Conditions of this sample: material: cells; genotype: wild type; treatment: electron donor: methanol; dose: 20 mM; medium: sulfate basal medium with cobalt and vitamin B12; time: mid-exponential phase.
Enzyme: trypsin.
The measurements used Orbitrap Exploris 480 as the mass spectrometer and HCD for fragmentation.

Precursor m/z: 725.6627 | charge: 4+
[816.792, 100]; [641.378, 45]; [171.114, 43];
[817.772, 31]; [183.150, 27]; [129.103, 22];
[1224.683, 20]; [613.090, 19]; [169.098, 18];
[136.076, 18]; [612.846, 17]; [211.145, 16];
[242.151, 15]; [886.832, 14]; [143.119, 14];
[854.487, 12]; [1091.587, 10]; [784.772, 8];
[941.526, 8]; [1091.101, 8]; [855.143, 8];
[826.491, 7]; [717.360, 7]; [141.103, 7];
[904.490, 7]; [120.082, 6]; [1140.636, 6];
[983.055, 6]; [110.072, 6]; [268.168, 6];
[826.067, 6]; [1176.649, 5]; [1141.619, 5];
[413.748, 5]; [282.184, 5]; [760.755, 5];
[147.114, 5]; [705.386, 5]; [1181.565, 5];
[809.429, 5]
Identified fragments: 641.378 is y7, 826.491 is y9 +GK, 413.748 is y9^2, 941.526 is y10 +D, 1141.619 is y12 +TV, 983.055 is y19^2, 1091.101 is y21^2 +SE, 1140.636 is y22^2 +V, 760.755 is y22^3, 1224.683 is y24^2 +PA, 816.792 is y24^3, 854.487 is y25^3 +L, 886.832 is y26^3 +P, 171.114 is b2 +VA, 242.151 is b3 +A, 143.119 is a2, 141.103 is int(AP-CO), 169.098 is int(AP), 183.150 is int(PL-CO), 211.145 is int(PL), 268.168 is int(PAV), 282.184 is int(APL)
What it could be: {"VAAPLPAVSEGWRPTLLTVDGKPAGGLAR": 0.90}
PTMs: none
Molecular formula: C131H215N37O37
Precursor error: +4.7 ppm
Explained intensity: 67%
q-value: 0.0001
Protein match: Uncharacterized protein (C3Y92_13425, A0A4P6HS49)
Measured neutral mass: 2898.622 Da
Order not fixed by the main ion series: V1-A2, P6-A7, S9-E10, G11-L17, T18-V19, G21-K22, P23-R29